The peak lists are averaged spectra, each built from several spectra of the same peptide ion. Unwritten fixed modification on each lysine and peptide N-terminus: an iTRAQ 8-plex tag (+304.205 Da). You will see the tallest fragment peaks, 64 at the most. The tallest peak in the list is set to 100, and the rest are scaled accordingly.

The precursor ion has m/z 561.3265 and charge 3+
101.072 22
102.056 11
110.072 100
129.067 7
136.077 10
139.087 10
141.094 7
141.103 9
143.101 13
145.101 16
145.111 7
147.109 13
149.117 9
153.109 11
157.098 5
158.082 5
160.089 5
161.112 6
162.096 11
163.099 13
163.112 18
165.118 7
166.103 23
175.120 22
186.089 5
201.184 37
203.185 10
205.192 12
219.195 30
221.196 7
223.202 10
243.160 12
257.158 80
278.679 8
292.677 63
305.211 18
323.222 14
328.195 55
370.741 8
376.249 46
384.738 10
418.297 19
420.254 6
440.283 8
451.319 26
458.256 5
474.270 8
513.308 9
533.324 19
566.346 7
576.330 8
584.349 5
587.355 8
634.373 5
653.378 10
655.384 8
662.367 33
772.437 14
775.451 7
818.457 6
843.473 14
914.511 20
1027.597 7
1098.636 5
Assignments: y_1 +R 175.120 | y_4 +AVE 474.270 | y_5 +L 587.355 | y_7 +GQ 772.437 | y_8 +A 843.473 | y_9 +A 914.511 | y_10 +I 1027.597 | y_11 +A 1098.636 | b_1 +A 376.249 | b_2 +H 513.308 | b_2^2 257.158 | b_3 +A 584.349 | b_3^2 292.677 | b_4 +A 655.384 | b_4^2 328.195 | b_5^2 +I 384.738 | b_6^2 +A 420.254 | y_12-H2O^2 576.330 | b_3-H2O 566.346 | int AG 129.067 | int GQ 186.089 | immonium Q 101.072 | immonium E 102.056 | immonium H 110.072 | whole tag 305.211
Possible sequences:
  AHAAIAAGQLAVER: 99%
Elemental formula: C66[13C]7H124N23[15N]O21 | Bonds covered: 10 of 13 | Residues whose order the peaks leave open: G8-Q9, A11-E13

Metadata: organism=Escherichia coli. Fragmentation was carried out by HCD.